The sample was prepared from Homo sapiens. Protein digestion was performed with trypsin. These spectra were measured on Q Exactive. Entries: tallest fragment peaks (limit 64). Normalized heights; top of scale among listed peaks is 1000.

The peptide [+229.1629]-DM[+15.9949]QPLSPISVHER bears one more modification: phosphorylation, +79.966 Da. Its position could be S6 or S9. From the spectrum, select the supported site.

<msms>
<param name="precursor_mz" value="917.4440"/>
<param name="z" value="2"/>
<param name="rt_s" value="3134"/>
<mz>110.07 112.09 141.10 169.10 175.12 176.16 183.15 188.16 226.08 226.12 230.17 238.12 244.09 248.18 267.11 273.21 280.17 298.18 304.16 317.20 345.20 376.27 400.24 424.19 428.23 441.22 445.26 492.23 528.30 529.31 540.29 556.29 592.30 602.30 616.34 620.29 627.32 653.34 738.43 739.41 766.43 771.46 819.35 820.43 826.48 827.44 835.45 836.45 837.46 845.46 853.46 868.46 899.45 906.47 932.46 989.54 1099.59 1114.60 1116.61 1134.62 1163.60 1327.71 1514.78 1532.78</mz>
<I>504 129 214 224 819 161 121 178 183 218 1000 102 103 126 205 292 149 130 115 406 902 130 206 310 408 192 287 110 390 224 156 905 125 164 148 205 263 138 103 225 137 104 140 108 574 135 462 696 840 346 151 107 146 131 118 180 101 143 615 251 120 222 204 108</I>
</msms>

Localized to S6: [+229.1629]-DM[+15.9949]QPLS[+79.9663]PISVHER. The ion evidence from y5 at 627.32 and y7 at 837.46 matches a modified S6 and not a modification on S9.

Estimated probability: 0.99
Ions assigned: Imm-H = 110.07, Imm-R-NH3 = 112.09, y1 = 175.12, intact tag = 230.17, internal-PIS-H2O = 280.17, internal-PIS = 298.18, y2 = 304.16, a1 = 317.20, b1 = 345.20, y3-NH3 = 424.19, b2-CH4SO = 428.23, y3 = 441.22, b2 = 492.23, y4 = 540.29, b3-CH4SO = 556.29, a3 = 592.30, b3 = 620.29, y5 = 627.32, b4-CH4SO = 653.34, b5-CH4SO = 766.43, y7-NH3 = 820.43, y7 = 837.46, parent-H3PO4 2+ = 868.46, b6-H3PO4 = 899.45, y8-H3PO4 = 906.47, y10-H3PO4 = 1116.61